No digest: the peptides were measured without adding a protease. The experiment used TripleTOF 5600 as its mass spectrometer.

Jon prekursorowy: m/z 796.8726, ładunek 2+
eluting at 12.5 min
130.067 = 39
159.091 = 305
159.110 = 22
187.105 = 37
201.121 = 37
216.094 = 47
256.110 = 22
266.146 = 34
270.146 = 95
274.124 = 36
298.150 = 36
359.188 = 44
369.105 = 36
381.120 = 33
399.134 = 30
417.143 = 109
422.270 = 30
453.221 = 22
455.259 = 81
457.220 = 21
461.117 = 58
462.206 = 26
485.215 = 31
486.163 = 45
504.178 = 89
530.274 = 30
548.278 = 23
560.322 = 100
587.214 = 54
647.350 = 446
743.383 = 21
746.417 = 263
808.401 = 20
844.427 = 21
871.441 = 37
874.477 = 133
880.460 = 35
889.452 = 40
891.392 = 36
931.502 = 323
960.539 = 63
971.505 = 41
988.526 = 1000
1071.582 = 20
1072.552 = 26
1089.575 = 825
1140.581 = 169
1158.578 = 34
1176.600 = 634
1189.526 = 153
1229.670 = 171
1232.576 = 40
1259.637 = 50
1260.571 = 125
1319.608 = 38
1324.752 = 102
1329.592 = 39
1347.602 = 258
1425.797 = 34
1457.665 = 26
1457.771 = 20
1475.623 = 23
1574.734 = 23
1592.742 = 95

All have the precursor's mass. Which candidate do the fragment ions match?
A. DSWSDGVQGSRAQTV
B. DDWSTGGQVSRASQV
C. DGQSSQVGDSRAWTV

B
Matched b and y ions stand at 1 for A, 13 for B and 1 for C.

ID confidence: 0.99
Interpreted peaks: 159.091 W immonium, 399.134 b3-H2O+, 417.143 b3+, 486.163 b4-H2O+, 504.178 b4+, 560.322 y5+, 587.214 b5-H2O+, 647.350 y6+, 746.417 y7+, 874.477 y8+, 931.502 y9+, 971.505 y10-NH3+, 988.526 y10+, 1071.582 y11-H2O+, 1072.552 y11-NH3+, 1089.575 y11+, 1158.578 y12-H2O+, 1176.600 y12+, 1189.526 b11+, 1232.576 a12+, 1260.571 b12+, 1319.608 a13+, 1329.592 b13-H2O+, 1347.602 b13+, 1457.665 b14-H2O+, 1592.742 prec+
Probably co-isolated: APPVPPVKPGAGAANPGP/2 at m/z 797.44, with 270.146 y3+, 808.401 y10+, 1229.670 y14+, 1324.752 b15+, 1425.797 y16+